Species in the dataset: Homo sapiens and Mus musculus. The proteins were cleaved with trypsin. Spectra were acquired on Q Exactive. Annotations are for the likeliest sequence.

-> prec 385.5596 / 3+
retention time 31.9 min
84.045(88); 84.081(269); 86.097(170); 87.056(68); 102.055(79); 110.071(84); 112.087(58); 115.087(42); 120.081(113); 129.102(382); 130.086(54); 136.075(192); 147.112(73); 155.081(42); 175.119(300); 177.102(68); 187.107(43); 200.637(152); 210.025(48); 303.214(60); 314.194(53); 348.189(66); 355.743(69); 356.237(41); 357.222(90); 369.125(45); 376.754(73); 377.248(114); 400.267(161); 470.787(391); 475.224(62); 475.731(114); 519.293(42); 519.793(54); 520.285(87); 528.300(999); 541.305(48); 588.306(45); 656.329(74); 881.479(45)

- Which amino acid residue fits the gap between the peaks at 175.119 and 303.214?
  The residue mass of lysine (K) is 128.095, which matches the gap of 128.095.

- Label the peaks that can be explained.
  175.119 y1, 303.214 y2, 400.267 y3, 200.637 y3++, 470.787 y8++, 314.194 y8+++, 528.300 y9++, 519.293 y9-H2O++, 519.793 y9-NH3++, 187.107 a2, 84.045 imm E-H2O, 84.081 imm K-NH3, 102.055 imm E, 112.087 imm R-NH3

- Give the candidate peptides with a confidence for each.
  VDGRVVEPKR
Est. probability: 99%
Close rivals: none close